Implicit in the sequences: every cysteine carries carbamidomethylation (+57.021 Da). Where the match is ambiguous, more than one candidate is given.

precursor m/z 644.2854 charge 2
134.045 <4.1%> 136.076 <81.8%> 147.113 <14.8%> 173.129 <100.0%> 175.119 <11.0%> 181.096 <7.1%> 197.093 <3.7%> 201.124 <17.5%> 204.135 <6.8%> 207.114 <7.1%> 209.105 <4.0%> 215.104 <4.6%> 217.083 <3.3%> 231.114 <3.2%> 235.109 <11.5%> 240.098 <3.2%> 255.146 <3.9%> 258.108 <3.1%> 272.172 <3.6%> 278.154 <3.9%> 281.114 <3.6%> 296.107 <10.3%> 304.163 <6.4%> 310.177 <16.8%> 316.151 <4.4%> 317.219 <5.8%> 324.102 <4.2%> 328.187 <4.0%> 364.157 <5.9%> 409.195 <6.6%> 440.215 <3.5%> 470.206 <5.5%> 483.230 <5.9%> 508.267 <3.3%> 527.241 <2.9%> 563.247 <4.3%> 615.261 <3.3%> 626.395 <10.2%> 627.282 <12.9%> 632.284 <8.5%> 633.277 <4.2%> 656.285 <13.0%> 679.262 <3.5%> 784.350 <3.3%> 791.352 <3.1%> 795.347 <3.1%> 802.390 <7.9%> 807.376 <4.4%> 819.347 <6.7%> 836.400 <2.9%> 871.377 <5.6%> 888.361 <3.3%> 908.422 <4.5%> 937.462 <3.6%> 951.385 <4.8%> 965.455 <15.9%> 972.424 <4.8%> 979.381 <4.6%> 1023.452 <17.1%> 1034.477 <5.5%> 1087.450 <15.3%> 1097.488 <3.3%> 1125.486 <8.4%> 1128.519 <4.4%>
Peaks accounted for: 173.129 -> a2, 201.124 -> b2, 1023.452 -> y9-CH4SO, 1087.450 -> y9, 147.113 -> y1, 409.195 -> y3, 871.377 -> y7, 972.424 -> y8, 908.422 -> y8-CH4SO, 316.151 -> b3, 807.376 -> y7-CH4SO, 633.277 -> b6, 278.154 -> y2, 615.261 -> b6-H2O, 784.350 -> y6, 508.267 -> y4
Assignment: TVDTSEM(ox)VMMK, near certain, 99%
PTMs: oxidation on M7
Calculated mass: 1286.5556 Da
Precursor mass error: +0.5 ppm
Explained intensity: 37%
Bonds covered: 9 of 10
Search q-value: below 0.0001
Neutral mass: 1286.556 Da
Stretches of unproven order: T1-V2

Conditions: The origin of the sample is Bombyx mori. Experimental condition: material: whole animal; time: pupa, day 3 post-pupation; stage: pupa. Cleavage enzyme: trypsin. Fragmentation: HCD; instrument: Orbitrap Exploris 480.